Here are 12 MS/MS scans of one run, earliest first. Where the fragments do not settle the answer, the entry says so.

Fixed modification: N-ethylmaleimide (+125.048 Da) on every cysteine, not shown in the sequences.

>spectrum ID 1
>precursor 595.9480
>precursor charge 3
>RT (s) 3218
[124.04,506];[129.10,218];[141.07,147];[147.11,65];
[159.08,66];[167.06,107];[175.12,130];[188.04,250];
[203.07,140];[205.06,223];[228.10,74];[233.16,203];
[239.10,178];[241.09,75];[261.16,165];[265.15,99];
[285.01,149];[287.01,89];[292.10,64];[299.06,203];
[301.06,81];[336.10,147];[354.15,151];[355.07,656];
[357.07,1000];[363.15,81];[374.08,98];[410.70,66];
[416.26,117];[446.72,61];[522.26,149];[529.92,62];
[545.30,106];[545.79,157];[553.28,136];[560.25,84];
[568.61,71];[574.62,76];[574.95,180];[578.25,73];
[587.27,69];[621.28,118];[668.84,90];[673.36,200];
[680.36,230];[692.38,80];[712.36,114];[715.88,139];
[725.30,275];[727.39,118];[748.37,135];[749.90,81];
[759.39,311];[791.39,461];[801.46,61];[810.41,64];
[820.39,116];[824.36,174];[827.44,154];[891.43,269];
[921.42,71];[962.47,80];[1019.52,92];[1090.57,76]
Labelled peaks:
175.12 y1
416.26 y3
545.30 y4
673.36 y5
820.39 y6
410.70 y6 2+
891.43 y7
962.47 y8
725.30 b7
363.15 b7 2+
824.36 b8
621.28 b12 2+
827.44 y7-CH4SO
354.15 b7-H2O 2+
574.62 precursor-CH4SO 3+
Call: KGMSASM(+31.99)VAAM(+15.99)QEQLR (confidence 55%); or KGM(+31.99)SASMVAAM(+15.99)QEQLR (confidence 30%)
Observed mass: 1784.822 Da

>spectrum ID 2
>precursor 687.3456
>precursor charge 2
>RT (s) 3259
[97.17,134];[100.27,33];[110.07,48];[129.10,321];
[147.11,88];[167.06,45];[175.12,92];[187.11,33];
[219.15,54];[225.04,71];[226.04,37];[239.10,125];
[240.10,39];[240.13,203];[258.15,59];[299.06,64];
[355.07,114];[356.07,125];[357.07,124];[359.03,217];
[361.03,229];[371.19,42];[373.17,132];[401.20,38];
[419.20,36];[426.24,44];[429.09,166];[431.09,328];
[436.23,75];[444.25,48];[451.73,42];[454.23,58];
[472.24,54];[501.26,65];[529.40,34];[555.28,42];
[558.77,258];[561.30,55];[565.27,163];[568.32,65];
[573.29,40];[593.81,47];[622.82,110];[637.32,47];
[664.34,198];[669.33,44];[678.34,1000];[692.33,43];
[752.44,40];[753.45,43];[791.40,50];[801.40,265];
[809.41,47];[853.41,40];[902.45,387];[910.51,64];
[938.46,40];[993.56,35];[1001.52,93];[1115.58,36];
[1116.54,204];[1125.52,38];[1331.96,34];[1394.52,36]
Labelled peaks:
175.12 y1
436.23 y3
565.27 y4
664.34 y5
801.40 y6
401.20 y6 2+
902.45 y7
451.73 y7 2+
1001.52 y8
501.26 y8 2+
1116.54 y9
558.77 y9 2+
622.82 y10 2+
258.15 b2
373.17 b3
472.24 b4
573.29 b5
809.41 b7
938.46 b8
419.20 y3-NH3
240.13 b2-H2O
454.23 b4-H2O
555.28 b5-H2O
692.33 b6-H2O
791.40 b7-H2O
444.25 a4
678.34 precursor-H2O 2+
110.07 imm. H
Call: EKDVTHVEW(+3.99)AR (confidence 90%)
Explained intensity: 56% | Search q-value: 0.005 | Species: Drosophila melanogaster | Observed mass: 1372.677 Da

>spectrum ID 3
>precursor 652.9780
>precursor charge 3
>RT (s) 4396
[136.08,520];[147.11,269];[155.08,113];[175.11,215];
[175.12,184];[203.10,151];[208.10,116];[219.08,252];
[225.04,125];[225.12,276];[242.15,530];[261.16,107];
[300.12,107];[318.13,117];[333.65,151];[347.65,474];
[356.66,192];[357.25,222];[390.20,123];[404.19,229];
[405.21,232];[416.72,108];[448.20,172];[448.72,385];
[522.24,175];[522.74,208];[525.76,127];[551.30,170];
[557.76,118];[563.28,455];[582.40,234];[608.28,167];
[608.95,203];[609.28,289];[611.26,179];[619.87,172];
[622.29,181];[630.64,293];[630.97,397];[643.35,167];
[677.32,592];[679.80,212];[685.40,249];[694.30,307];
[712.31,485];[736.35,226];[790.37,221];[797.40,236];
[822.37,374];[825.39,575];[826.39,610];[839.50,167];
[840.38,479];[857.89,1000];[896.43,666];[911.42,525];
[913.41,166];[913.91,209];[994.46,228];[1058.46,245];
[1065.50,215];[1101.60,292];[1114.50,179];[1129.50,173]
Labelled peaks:
175.12 y1
608.28 y6
622.29 y11 2+
679.80 y12 2+
736.35 y13 2+
822.37 y15 2+
857.89 y16 2+
242.15 b2
790.37 y15-CH4SO 2+
913.41 y17-NH3 2+
225.12 b2-NH3
136.08 imm. Y
913.91 y17-NH3 2+ M+1
Call: LQAGDIDYQESKGASAM(+15.99)R at M+1 (confidence 90%)
Explained intensity: 24% | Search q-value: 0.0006 | Species: Drosophila melanogaster | Observed mass: 1955.912 Da (M+1 peak)

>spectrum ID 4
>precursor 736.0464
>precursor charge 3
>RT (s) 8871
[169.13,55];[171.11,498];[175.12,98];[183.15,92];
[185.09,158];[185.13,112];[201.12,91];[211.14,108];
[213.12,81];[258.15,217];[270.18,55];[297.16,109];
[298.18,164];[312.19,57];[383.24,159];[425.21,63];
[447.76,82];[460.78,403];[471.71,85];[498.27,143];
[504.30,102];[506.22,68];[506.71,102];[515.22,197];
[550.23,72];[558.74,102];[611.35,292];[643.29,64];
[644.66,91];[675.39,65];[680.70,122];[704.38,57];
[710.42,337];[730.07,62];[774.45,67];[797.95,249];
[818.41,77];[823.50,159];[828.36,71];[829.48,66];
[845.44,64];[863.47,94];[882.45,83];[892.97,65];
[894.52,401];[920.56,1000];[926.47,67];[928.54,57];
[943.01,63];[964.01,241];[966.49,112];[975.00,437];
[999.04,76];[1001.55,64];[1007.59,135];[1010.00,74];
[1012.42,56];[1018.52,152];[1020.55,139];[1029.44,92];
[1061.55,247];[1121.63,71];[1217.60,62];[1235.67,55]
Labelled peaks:
383.24 y3
498.27 y4
611.35 y5
710.42 y6
823.50 y7
920.56 y8
460.78 y8 2+
1007.59 y9
504.30 y9 2+
1121.63 y10
1235.67 y11
926.47 y16 2+
975.00 y17 2+
1018.52 y18 2+
171.11 b2
258.15 b3
818.41 y14-NH3 2+
966.49 y17-NH3 2+
1010.00 y18-NH3 2+
183.15 int. PL-CO
185.09 int. SP
201.12 int. LS
211.14 int. PL
297.16 int. PAQ
298.18 int. LSP
425.21 int. PAQQ
643.29 int. PAQQW(+31.99)
Call: GLSPAQQW(+31.99)ANNSPLVLDHVK (confidence 80%)
Observed mass: 2205.117 Da

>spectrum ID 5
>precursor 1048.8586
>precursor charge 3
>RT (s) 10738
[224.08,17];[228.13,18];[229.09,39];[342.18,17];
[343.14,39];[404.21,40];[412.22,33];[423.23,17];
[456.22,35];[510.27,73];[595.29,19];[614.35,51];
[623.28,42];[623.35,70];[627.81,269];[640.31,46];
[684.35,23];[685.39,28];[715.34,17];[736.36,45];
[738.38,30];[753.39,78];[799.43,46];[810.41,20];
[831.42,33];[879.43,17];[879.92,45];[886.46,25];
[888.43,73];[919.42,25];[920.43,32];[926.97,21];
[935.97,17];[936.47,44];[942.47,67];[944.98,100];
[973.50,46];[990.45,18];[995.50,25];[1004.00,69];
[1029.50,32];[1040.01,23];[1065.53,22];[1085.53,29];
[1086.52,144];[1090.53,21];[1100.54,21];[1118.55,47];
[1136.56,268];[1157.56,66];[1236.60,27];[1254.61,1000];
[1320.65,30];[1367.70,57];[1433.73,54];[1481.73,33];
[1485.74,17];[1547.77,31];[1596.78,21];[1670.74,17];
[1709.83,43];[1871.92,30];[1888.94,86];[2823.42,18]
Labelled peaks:
423.23 y3
510.27 y4
623.35 y5
738.38 y6
942.47 y8
1029.50 y9
1086.52 y10
1157.56 y11
1254.61 y12
627.81 y12 2+
1367.70 y13
684.35 y13 2+
1481.73 y14
1709.83 y16
1004.00 y19 2+
1085.53 y20 2+
404.21 b4
614.35 b6
685.39 b7
799.43 b8
886.46 b9
973.50 b10
1136.56 b11
1320.65 b13
1433.73 b14
1547.77 b15
831.42 b16 2+
888.43 b17 2+
1888.94 b18
944.98 b18 2+
1236.60 y12-H2O
995.50 y19-NH3 2+
1118.55 b11-H2O
879.43 b17-H2O 2+
879.92 b17-NH3 2+
1871.92 b18-NH3
935.97 b18-H2O 2+
936.47 b18-NH3 2+
228.13 int. IN
229.09 int. NN
342.18 int. INN
343.14 int. NNN
412.22 int. PSIN
456.22 int. INNN
640.31 int. PSINNN
Call: KSSTPIANSSYPSINNNLPAGSGFDISFTR at M+2 (confidence 99%)
Explained intensity: 87% | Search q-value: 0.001 | Species: Drosophila melanogaster | Observed mass: 3143.554 Da (M+2 peak)

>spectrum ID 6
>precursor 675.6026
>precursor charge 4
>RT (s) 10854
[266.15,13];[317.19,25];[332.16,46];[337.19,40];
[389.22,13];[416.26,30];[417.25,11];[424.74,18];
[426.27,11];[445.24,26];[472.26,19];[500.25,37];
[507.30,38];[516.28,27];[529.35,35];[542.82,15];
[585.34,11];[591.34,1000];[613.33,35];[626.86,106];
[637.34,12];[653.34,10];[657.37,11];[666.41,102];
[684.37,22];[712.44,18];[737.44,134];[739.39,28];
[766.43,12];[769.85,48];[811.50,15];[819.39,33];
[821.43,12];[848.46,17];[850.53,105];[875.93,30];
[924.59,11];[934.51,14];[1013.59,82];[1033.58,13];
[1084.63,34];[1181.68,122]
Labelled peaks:
769.85 y13 2+
819.39 y14 2+
875.93 y15 2+
389.22 b7 2+
848.46 b8
424.74 b8 2+
Call: HSLTPLQAVLVGEMGDRENIQAYR at M+2 (confidence 60%)
Observed mass: 2698.381 Da (M+2 peak)

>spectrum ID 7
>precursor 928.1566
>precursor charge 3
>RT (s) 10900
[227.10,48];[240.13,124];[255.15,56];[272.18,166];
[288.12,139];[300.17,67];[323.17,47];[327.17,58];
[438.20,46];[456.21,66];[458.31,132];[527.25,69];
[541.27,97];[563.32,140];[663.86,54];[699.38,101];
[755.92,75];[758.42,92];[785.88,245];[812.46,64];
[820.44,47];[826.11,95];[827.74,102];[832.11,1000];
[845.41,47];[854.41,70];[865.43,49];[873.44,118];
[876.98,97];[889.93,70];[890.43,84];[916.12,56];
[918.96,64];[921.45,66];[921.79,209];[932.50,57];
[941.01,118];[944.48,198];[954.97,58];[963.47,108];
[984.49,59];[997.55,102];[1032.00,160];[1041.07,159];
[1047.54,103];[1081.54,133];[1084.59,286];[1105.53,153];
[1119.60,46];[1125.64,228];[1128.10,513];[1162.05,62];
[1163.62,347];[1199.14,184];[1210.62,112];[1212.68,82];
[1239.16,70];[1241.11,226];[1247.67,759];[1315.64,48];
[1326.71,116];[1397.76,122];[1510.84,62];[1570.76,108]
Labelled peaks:
1125.64 y10
563.32 y10 2+
1212.68 y11
1326.71 y12
663.86 y12 2+
1397.76 y13
699.38 y13 2+
1510.84 y14
755.92 y14 2+
812.46 y15 2+
876.98 y16 2+
941.01 y17 2+
997.55 y18 2+
1041.07 y19 2+
1084.59 y20 2+
1128.10 y21 2+
1163.62 y22 2+
1199.14 y23 2+
1247.67 y24 2+
832.11 y24 3+
288.12 b3
456.21 b5
527.25 b6
932.50 y17-NH3 2+
1119.60 y21-NH3 2+
1239.16 y24-NH3 2+
438.20 b5-H2O
227.10 int. EP
240.13 int. PAA
327.17 int. PAAS
Call: SAEPAASSSLQELLANSPGALNKEQLR at M+1 (confidence 90%)
Explained intensity: 60% | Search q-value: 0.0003 | Species: Drosophila melanogaster | Observed mass: 2781.448 Da (M+1 peak)

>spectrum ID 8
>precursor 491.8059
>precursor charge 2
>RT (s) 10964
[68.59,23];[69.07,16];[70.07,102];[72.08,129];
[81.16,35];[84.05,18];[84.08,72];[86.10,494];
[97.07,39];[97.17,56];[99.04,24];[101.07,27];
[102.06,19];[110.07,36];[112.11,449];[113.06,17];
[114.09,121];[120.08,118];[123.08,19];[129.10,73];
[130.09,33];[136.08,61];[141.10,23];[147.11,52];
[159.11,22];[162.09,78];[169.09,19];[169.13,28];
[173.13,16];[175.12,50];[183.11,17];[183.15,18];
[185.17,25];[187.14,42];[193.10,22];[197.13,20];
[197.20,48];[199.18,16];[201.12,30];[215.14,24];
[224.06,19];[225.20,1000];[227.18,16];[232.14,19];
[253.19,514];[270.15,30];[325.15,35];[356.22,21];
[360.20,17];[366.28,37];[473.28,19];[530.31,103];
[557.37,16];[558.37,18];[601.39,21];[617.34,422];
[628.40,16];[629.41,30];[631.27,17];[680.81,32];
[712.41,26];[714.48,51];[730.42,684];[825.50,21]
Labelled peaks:
175.12 y1
232.14 y2
360.20 y3
473.28 y4
530.31 y5
617.34 y6
730.42 y7
253.19 b2
366.28 b3
712.41 y7-H2O
112.11 a1
225.20 a2
173.13 int. LS-CO
183.11 int. LS-H2O
199.18 int. LL-CO
201.12 int. LS
227.18 int. LL
84.05 imm. Q-NH3
86.10 imm. L/I
101.07 imm. Q
Call: (+26.02)-LLLSGLQGR (confidence 75%)
Observed mass: 981.597 Da

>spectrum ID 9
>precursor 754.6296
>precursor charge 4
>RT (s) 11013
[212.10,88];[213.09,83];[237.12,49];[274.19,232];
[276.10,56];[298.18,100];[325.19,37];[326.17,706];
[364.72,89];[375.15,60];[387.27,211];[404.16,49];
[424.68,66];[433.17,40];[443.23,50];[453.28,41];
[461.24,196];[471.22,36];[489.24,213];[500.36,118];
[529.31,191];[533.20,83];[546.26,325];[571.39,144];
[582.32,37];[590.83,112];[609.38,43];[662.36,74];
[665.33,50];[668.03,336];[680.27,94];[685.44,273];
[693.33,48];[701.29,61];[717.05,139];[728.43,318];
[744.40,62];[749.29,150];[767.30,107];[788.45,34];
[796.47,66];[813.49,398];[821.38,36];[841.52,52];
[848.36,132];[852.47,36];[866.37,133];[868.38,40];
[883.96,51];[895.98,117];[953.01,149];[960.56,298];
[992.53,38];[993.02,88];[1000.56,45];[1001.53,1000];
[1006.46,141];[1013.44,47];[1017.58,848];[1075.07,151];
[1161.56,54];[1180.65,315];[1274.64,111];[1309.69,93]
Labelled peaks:
728.43 y6
364.72 y6 2+
841.52 y7
852.47 y14 2+
895.98 y15 2+
953.01 y16 2+
1001.53 y17 2+
668.03 y17 3+
1075.07 y18 2+
717.05 y18 3+
276.10 b2
404.16 b3
533.20 b4
680.27 b5
767.30 b6
866.37 b7
1013.44 b8
992.53 y17-H2O 2+
993.02 y17-NH3 2+
212.10 b2-CH4SO
749.29 b6-H2O
848.36 b7-H2O
325.19 int. IPN
453.28 int. PNLK
Call: M(+15.99)QQEFSVFPNSETVRDYVIPNLKEK at M+1 (confidence 99%)
Explained intensity: 37% | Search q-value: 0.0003 | Species: Drosophila melanogaster | Observed mass: 3014.489 Da (M+1 peak)

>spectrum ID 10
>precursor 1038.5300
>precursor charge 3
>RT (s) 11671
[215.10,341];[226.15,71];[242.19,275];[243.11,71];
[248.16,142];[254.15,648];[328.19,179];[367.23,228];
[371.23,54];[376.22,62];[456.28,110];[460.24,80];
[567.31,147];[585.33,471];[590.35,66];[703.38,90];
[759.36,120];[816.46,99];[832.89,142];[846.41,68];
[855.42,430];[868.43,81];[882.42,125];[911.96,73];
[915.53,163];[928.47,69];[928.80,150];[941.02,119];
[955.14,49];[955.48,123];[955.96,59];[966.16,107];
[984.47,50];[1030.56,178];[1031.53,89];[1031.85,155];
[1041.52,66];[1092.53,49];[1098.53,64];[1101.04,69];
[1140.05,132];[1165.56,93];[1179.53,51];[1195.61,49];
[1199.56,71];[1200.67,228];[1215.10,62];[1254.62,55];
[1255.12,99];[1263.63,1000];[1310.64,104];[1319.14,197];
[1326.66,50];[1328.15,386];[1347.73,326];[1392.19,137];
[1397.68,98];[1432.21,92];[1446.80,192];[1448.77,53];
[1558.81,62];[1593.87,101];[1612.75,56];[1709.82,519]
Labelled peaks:
248.16 y2
460.24 y4
703.38 y6
816.46 y7
915.53 y8
1030.56 y9
1200.67 y11
1347.73 y12
1446.80 y13
1593.87 y14
1101.04 y18 2+
1165.56 y19 2+
1215.10 y20 2+
1263.63 y21 2+
1328.15 y22 2+
1392.19 y23 2+
928.47 y23 3+
966.16 y24 3+
215.10 b2
328.19 b3
456.28 b4
585.33 b5
759.36 b12 2+
832.89 b13 2+
882.42 b14 2+
955.96 b15 2+
984.47 b16 2+
1098.53 b18 2+
1432.21 b24 2+
1092.53 y18-NH3 2+
1254.62 y21-H2O 2+
1255.12 y21-NH3 2+
1319.14 y22-H2O 2+
567.31 b5-H2O
1031.85 precursor-NH3 3+
242.19 int. LK
243.11 int. QN
371.23 int. LKE
928.80 y23 3+ M+1
Call: DVLKEPVEQNCHFVFGIDVLSRPDTK at M+3 (confidence 99%)
Explained intensity: 66% | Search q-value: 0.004 | Observed mass: 3112.568 Da (M+3 peak)

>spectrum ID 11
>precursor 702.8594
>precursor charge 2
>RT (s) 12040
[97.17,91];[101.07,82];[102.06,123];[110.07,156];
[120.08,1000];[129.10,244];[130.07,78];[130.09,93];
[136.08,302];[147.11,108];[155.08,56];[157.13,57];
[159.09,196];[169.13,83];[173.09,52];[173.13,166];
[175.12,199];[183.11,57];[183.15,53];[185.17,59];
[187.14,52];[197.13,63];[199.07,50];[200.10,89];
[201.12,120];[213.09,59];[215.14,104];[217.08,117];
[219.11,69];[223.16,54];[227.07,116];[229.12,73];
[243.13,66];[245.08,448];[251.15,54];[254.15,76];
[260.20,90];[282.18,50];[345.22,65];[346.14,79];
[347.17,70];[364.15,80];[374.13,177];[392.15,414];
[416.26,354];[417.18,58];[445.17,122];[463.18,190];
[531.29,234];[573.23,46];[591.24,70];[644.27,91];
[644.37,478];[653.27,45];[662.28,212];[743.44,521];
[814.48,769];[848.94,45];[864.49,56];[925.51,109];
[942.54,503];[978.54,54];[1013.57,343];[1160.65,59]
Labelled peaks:
175.12 y1
345.22 y3
416.26 y4
531.29 y5
644.37 y6
743.44 y7
814.48 y8
942.54 y9
1013.57 y10
1160.65 y11
245.08 b2
392.15 b3
463.18 b4
591.24 b5
662.28 b6
925.51 y9-NH3
227.07 b2-H2O
374.13 b3-H2O
445.17 b4-H2O
573.23 b5-H2O
644.27 b6-H2O
102.06 a1
217.08 a2
364.15 a3
200.10 int. AQ
201.12 int. ID-CO
219.11 int. FA
229.12 int. ID
347.17 int. FAQ
101.07 imm. Q
120.08 imm. F
Call: (+42.01)-SDFAQAVIDAGLR (confidence 75%)
Observed mass: 1403.704 Da

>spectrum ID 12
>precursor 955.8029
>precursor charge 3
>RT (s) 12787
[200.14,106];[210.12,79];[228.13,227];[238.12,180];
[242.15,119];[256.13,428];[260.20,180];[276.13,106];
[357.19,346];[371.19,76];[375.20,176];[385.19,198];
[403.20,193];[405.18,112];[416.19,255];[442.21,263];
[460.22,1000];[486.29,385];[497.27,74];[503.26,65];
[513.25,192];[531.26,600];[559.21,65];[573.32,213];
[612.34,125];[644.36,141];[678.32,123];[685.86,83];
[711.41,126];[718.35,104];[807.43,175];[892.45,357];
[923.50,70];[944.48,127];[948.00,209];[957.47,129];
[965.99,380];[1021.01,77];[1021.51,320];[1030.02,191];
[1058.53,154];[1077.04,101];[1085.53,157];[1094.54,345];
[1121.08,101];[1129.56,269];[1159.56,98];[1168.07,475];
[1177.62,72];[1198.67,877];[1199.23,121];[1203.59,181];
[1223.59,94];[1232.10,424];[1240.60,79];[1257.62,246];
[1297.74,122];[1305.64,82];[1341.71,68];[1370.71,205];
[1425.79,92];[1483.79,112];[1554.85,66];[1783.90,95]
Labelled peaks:
260.20 y2
486.29 y4
573.32 y5
644.36 y6
807.43 y7
944.48 y8
1058.53 y9
1129.56 y10
1257.62 y11
1370.71 y12
685.86 y12 2+
1483.79 y13
1783.90 y16
892.45 y16 2+
965.99 y17 2+
1030.02 y18 2+
1094.54 y19 2+
1168.07 y20 2+
1203.59 y21 2+
1232.10 y22 2+
1305.64 y23 2+
256.13 b3
403.20 b4
460.22 b5
531.26 b6
678.32 b7
1240.60 y11-NH3
957.47 y17-NH3 2+
1021.01 y18-H2O 2+
1021.51 y18-NH3 2+
1085.53 y19-H2O 2+
1159.56 y20-NH3 2+
1223.59 y22-NH3 2+
238.12 b3-H2O
385.19 b4-H2O
442.21 b5-H2O
513.25 b6-H2O
228.13 a3
375.20 a4
503.26 a6
242.15 int. LQ
276.13 int. QF
405.18 int. FEQ
Call: (+26.02)-AGTFGAFEQFGNELLQANHYASPEIK (confidence 85%)
Explained intensity: 75% | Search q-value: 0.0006 | Species: Drosophila melanogaster | Observed mass: 2864.387 Da

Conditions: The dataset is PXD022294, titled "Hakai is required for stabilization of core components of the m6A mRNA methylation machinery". Species sampled: Drosophila melanogaster. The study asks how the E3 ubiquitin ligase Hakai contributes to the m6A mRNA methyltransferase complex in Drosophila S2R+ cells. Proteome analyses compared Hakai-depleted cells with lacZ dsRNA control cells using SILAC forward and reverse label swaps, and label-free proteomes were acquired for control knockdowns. Experimental condition: strain: S2R+; material: cells; genotype: control knockdown (lacZ dsRNA). Protease used: trypsin. Which instrument and fragmentation? Q Exactive Plus and HCD.